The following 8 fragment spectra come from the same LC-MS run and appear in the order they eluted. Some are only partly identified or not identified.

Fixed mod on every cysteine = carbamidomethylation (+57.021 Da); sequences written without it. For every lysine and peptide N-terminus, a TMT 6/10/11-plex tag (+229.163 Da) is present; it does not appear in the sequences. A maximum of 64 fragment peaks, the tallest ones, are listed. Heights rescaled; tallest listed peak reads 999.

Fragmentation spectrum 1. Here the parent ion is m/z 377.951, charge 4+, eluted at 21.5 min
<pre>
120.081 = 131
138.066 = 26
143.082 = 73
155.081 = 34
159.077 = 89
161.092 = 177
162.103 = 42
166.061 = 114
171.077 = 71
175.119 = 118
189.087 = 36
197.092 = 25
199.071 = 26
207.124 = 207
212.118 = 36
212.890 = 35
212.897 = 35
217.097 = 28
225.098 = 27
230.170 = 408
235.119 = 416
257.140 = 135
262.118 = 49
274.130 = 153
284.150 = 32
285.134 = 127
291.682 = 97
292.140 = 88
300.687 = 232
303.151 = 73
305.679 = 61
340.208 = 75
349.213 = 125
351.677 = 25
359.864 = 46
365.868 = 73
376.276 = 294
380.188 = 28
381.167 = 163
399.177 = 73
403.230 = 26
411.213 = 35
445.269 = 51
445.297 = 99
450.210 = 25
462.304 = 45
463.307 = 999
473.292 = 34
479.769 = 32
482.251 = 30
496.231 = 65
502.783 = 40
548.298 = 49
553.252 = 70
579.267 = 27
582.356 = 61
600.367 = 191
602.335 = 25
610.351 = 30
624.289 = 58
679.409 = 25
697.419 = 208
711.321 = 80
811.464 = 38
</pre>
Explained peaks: none made
Leading candidate: unassigned
Observed mass: 1507.775 Da

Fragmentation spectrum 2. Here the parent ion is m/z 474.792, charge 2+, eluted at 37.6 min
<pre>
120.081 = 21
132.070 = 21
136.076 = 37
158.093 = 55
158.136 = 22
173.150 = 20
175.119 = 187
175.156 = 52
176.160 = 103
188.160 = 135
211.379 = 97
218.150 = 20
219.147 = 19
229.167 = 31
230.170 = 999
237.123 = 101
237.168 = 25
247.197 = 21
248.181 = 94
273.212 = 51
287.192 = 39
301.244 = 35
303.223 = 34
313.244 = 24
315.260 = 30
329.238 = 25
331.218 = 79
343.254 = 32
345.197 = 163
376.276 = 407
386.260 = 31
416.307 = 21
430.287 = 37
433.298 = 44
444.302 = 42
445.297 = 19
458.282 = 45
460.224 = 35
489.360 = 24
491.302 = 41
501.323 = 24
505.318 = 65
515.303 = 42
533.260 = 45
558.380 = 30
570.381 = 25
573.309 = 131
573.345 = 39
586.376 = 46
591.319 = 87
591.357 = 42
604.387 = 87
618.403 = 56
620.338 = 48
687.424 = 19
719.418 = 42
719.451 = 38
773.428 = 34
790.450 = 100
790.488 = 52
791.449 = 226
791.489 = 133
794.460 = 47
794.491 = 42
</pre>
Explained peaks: none made
Leading candidate: no peptide assigned
Observed mass: 947.569 Da

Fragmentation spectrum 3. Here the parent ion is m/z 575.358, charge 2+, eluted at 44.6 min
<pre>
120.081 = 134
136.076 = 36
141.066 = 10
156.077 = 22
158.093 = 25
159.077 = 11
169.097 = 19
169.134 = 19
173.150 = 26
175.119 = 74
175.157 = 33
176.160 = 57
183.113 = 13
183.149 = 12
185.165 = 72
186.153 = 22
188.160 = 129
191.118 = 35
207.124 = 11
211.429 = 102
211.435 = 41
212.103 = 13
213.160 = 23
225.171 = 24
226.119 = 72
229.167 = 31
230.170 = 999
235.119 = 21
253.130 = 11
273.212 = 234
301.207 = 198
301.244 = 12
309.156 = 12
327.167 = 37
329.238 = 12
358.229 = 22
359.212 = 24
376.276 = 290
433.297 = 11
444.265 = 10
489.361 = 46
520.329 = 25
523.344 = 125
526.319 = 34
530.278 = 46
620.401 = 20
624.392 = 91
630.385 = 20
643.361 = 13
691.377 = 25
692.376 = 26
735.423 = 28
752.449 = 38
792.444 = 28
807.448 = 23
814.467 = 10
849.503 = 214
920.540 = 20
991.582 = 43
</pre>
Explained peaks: none made
Leading candidate: not identified
Observed mass: 1148.701 Da

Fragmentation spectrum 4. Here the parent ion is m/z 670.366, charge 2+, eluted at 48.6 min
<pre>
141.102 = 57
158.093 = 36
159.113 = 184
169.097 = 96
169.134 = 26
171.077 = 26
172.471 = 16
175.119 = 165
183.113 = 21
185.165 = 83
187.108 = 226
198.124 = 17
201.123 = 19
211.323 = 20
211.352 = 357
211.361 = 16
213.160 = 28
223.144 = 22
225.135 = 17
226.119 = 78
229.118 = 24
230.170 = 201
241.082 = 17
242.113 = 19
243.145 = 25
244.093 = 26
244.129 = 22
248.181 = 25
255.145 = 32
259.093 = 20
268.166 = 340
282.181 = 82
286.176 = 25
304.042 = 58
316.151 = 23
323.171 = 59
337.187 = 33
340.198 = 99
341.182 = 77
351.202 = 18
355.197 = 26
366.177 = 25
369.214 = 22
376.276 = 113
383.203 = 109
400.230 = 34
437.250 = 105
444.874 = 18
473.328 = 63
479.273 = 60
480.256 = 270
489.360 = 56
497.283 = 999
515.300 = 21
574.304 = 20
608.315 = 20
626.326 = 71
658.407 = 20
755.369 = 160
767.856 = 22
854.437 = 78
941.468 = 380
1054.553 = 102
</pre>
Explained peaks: none made
Leading candidate: none found
Observed mass: 1338.717 Da

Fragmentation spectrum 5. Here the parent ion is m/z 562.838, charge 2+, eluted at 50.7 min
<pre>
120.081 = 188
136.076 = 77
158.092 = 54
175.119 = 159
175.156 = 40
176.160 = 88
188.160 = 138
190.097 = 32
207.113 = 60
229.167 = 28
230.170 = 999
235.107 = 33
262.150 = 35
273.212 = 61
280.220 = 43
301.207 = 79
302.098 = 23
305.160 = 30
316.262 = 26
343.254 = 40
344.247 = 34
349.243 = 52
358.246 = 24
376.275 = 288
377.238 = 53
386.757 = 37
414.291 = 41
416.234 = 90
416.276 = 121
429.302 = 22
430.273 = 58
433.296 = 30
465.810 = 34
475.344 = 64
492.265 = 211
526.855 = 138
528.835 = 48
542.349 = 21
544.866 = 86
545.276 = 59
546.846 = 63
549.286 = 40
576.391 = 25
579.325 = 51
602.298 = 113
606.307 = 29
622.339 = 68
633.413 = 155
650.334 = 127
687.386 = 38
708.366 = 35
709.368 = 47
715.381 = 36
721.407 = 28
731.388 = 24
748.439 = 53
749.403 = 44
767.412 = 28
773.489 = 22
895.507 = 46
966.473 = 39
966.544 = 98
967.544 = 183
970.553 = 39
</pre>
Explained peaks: none made
Leading candidate: none found
Observed mass: 1123.661 Da
Several fragments fit a peptide of similar m/z: ADEGISFR/2 at m/z 562.30, with y1 175.12, b2 416.23, b3 545.28, y5 579.33, b4 602.30, y6 708.37, b5 715.38

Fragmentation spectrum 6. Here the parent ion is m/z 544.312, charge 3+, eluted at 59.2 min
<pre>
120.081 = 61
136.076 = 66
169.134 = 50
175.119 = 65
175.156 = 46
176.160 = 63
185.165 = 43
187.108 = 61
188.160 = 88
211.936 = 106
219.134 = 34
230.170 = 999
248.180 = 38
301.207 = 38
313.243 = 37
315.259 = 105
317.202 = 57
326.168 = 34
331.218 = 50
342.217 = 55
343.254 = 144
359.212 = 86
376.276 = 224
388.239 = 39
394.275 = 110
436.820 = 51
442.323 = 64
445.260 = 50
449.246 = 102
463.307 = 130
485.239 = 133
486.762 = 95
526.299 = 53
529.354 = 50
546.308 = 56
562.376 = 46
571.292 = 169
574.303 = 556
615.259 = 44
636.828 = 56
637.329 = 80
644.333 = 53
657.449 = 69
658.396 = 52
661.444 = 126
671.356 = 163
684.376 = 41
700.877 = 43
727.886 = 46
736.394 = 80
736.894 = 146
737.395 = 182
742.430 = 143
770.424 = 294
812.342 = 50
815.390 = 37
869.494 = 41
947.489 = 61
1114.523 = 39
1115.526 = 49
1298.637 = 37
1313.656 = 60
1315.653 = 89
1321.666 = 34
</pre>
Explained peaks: none made
Leading candidate: none found
Observed mass: 1629.914 Da

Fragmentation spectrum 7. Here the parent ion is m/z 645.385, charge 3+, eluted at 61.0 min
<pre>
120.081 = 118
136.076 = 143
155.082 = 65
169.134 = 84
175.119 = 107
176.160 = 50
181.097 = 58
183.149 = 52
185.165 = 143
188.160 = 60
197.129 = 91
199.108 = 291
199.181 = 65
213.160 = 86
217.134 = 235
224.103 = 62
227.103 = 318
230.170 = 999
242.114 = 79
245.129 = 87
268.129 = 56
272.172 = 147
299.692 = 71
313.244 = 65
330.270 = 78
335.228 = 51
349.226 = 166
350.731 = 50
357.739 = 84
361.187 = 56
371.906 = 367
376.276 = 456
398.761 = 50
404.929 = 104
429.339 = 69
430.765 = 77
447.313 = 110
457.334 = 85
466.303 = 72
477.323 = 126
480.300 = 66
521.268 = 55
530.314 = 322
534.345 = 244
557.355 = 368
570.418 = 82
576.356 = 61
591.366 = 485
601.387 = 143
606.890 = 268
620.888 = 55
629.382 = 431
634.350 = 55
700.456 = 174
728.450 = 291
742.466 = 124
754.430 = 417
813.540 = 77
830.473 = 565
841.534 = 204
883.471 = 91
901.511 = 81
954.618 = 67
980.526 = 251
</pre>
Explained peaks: none made
Leading candidate: not identified
Observed mass: 1933.133 Da

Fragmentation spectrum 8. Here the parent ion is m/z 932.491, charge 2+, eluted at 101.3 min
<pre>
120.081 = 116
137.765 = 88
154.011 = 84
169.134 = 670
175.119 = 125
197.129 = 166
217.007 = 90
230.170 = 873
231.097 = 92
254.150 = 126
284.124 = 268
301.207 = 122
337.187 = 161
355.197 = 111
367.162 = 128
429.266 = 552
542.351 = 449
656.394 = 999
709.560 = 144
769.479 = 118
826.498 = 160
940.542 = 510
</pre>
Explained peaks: none made
Leading candidate: not identified
Observed mass: 1862.967 Da

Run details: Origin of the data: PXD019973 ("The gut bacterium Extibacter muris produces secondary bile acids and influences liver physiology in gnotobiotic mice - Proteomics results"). The sample was sourced from Mus musculus. Recorded for this sample: material: liver. The proteins underwent trypsin digestion. Data acquired on Q Exactive HF.